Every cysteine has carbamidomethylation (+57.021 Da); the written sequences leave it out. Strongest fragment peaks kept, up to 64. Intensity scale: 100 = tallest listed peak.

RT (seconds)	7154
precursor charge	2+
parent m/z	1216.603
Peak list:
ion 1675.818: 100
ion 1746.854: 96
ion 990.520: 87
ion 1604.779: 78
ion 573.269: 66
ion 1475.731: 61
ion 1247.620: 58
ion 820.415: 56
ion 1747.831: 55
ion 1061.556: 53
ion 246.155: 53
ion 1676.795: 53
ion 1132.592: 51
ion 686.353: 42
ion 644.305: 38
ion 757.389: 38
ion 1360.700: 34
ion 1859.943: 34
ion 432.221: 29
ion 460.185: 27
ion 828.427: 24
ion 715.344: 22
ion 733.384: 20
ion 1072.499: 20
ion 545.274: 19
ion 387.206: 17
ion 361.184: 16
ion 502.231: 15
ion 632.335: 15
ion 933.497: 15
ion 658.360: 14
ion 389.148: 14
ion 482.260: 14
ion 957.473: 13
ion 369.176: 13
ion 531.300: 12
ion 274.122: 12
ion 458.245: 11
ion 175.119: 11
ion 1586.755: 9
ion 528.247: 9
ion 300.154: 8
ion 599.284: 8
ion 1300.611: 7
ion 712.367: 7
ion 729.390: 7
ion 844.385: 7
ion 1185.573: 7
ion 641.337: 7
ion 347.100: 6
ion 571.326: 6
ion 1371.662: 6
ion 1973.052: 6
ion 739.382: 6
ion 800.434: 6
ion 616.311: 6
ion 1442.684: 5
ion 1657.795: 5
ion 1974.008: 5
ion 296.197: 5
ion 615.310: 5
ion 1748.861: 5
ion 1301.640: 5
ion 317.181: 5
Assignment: LADCLLAAEDLDAAGLSTTVADAR, firm
Formula: C101H170N28O39S
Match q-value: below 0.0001
Observed mass: 2431.191 Da
Fragment annotation: 175.119 is y1 | 246.155 is y2 | 274.122 is CL internal | 300.154 is b3 | 347.100 is ADC internal | 361.184 is y3 | 387.206 is CLL internal | 389.148 is DCL internal | 432.221 is y4 | 458.245 is CLLA internal | 460.185 is b4 | 502.231 is DCLL internal | 545.274 is a5 | 573.269 is b5 | 615.310 is y6-NH3 | 632.335 is y6 | 658.360 is a6 | 686.353 is b6 | 729.390 is a7 | 733.384 is y7 | 739.382 is b7-H2O | 757.389 is b7 | 800.434 is a8 | 820.415 is y8 | 828.427 is b8 | 933.497 is y9 | 957.473 is b9 | 990.520 is y10 | 1061.556 is y11 | 1072.499 is b10 | 1132.592 is y12 | 1185.573 is b11 | 1247.620 is y13 | 1300.611 is b12 | 1360.700 is y14 | 1442.684 is b14 | 1475.731 is y15 | 1586.755 is y16-H2O | 1604.779 is y16 | 1657.795 is y17-H2O | 1675.818 is y17 | 1746.854 is y18 | 1859.943 is y19

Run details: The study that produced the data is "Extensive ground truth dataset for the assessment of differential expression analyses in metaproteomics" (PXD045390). Peptides were generated by digestion with trypsin. Acquisition: HCD on Orbitrap Exploris 480.